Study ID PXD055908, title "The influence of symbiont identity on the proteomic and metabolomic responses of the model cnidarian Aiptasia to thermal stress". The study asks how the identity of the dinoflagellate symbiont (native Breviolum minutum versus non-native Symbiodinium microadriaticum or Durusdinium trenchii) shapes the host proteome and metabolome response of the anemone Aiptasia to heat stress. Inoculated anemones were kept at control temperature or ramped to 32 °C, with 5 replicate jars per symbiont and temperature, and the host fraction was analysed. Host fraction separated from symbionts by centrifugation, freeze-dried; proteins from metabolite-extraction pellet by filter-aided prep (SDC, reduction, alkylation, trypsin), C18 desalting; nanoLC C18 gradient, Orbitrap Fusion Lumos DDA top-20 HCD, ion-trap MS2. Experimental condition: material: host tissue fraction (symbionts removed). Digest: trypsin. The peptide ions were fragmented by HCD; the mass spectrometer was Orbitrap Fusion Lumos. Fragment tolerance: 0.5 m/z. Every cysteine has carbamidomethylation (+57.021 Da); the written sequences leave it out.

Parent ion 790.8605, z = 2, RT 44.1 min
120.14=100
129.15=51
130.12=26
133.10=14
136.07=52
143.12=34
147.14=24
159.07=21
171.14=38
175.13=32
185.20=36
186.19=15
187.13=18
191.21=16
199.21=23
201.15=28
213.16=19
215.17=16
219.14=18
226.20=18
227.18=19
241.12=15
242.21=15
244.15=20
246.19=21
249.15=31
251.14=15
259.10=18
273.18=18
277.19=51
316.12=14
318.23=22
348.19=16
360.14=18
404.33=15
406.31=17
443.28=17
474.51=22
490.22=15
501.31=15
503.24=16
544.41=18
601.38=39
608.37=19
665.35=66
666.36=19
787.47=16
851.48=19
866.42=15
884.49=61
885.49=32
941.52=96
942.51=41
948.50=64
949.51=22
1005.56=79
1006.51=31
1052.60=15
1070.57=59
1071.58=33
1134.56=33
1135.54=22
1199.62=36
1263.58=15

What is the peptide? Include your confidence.
VAFEEGPWGTM[Oxidation]NAR
Probability correct: 99%

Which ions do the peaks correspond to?
  175.13 y1 +R
  246.19 y2 +A
  360.14 y3 +N
  608.37 y5 +TM[Oxidation]
  665.35 y6 +G
  851.48 y7 +W
  948.50 y8 +P
  1005.56 y9 +G
  503.24 y9^2+
  1134.56 y10 +E
  1263.58 y11 +E
  171.14 b2 +VA
  318.23 b3 +F
  490.22 y4-NH3
  143.12 a2
  120.14 F immonium
  159.07 W immonium
  666.36 y6 iso1
  949.51 y8 iso1
  1006.51 y9 iso1
  1135.54 y10 iso1